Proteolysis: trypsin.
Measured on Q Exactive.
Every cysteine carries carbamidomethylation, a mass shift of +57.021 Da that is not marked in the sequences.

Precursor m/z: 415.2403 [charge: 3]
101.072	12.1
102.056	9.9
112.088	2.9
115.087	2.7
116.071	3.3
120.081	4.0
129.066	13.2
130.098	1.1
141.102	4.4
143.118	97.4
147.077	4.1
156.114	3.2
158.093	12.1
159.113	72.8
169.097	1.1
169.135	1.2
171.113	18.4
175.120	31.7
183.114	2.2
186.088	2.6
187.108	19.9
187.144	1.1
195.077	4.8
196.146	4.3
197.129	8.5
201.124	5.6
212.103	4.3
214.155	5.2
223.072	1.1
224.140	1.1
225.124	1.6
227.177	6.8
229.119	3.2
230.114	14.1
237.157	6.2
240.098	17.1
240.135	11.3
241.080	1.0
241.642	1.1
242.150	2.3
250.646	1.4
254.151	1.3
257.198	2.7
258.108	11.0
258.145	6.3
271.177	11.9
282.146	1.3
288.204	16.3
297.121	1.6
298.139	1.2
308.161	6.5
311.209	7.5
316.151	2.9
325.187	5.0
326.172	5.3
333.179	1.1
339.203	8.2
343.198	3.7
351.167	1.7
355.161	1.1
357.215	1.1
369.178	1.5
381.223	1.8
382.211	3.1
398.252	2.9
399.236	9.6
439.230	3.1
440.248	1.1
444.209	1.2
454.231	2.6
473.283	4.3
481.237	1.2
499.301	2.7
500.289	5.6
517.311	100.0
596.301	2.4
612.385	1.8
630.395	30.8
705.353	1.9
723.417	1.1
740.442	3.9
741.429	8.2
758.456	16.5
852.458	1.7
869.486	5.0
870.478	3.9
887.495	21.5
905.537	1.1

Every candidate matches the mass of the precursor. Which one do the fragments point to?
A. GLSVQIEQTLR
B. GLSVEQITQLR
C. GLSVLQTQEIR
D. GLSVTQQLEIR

GLSVEQITQLR, listed as B.

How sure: almost certain, 99%
What each peak is: 101.072: Q immonium | 102.056: E immonium | 112.088: R-NH3 immonium | 143.118: a2+ | 158.093: y1-NH3+ | 159.113: int(SV-CO) | 169.097: int(SV-H2O) | 171.113: b2+ | 175.120: y1+ | 183.114: int(LS-H2O) | 187.108: int(SV) | 201.124: int(LS) | 212.103: int(TQ-H2O) | 214.155: int(QI-CO) | 229.119: int(VE) | 230.114: int(TQ) | 240.098: int(EQ-H2O) | 240.135: b3-H2O+ | 242.150: int(QI) | 250.646: y4-NH3++ | 258.108: int(EQ) | 258.145: b3+ | 271.177: y2-NH3+ | 288.204: y2+ | 298.139: int(SVE-H2O) | 316.151: int(SVE) | 325.187: int(QIT-H2O) | 339.203: b4-H2O+ | 343.198: int(QIT) | 357.215: b4+ | 398.252: y3-H2O+ | 399.236: y3-NH3+ | 444.209: int(SVEQ) | 499.301: y4-H2O+ | 500.289: y4-NH3+ | 517.311: y4+ | 596.301: b6-H2O+ | 612.385: y5-H2O+ | 630.395: y5+ | 740.442: y6-H2O+ | 741.429: y6-NH3+ | 758.456: y6+ | 869.486: y7-H2O+ | 870.478: y7-NH3+ | 887.495: y7+